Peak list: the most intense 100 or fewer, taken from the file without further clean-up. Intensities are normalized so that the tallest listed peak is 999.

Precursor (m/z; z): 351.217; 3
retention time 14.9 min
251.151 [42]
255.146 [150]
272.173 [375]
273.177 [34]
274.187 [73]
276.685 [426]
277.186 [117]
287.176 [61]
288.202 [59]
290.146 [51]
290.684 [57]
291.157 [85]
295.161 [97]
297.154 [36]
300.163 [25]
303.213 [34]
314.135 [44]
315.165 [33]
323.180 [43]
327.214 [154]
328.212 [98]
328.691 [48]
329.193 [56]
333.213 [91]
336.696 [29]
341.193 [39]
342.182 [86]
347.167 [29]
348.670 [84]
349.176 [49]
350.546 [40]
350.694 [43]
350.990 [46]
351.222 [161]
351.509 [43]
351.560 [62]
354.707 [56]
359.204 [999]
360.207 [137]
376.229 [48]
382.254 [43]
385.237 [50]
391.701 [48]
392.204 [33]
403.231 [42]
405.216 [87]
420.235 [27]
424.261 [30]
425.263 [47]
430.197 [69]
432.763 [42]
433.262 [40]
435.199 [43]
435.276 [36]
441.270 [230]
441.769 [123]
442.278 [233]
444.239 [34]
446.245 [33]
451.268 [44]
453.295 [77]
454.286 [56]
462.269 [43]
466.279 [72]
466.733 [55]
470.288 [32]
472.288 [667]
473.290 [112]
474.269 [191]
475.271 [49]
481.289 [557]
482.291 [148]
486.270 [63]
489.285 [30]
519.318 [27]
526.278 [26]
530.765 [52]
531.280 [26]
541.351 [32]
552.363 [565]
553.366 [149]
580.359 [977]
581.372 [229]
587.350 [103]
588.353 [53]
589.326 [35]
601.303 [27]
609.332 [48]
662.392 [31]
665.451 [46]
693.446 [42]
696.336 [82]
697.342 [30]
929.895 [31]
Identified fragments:
y2 +PR	272.17
y3 +S	359.20
y4 +I	472.29
y8^2+	441.27
b3 +GIR	327.21
b5 +PG	481.29
b6 +V	580.36
b6^2+	290.68
b7 +I	693.45
y2-NH3	255.15
y3-H2O	341.19
y3-NH3	342.18
y7-NH3^2+	354.71
a5	453.30
a6	552.36
a7	665.45
y2 M+1	273.18
y3 M+1	360.21
y8^2+ M+1	441.77
y4 M+1	473.29
b5 M+1	482.29
a6 M+1	553.37
Possible identities:
#1 GIRPGVISPR [very high, 99%]
Theoretical neutral mass: 1050.6298 Da
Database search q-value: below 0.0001
From protein: Methionine aminopeptidase (map, Q1CWM6)
Protein positions: 51-60
Measured neutral mass: 1050.629 Da

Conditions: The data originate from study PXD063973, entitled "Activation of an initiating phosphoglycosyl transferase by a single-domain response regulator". Sample: Myxococcus xanthus DK 1622. Conditions of this sample: strain: DK1622 background; material: cells. Protease: trypsin. The instrument in this experiment was Orbitrap Exploris 480; ions were fragmented by HCD.